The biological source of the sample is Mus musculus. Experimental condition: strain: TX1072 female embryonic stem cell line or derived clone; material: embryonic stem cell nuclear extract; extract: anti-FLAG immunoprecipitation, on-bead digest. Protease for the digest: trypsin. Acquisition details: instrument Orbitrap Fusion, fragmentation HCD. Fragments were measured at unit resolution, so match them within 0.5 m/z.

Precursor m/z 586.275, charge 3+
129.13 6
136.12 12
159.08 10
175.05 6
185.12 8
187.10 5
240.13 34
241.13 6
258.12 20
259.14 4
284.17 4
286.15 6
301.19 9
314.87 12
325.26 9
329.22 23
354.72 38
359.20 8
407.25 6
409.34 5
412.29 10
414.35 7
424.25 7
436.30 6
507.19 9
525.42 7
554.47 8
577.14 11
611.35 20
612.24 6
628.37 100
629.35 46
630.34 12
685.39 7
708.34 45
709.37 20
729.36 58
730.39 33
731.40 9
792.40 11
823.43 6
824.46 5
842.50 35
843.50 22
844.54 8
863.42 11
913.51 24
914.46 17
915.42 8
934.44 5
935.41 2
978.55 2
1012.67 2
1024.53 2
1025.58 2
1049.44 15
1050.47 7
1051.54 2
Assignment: ASRQEYGAADPGFTMR
Estimated probability: 98%
Alternative assignments: none close
Theoretical neutral mass: 1755.7999 Da
Bond coverage: 8 of 15
Protein's organism: Mus musculus
Observed mass: 1755.803 Da
Order not shown by the fragments: A1-S2, R3-G7, G12-F13, T14-M15
Peaks accounted for: 175.05 y1+; 407.25 y3+; 611.35 y5+; 708.34 y6+; 354.72 y6++; 823.43 y7+; 412.29 y7++; 159.08 b2+; 792.40 b7+; 863.42 b8+; 934.44 b9+; 1049.44 b10+; 525.42 b10++; 136.12 immonium Y; 612.24 y5+ iso1; 709.37 y6+ iso1; 935.41 b9+ iso1; 1050.47 b10+ iso1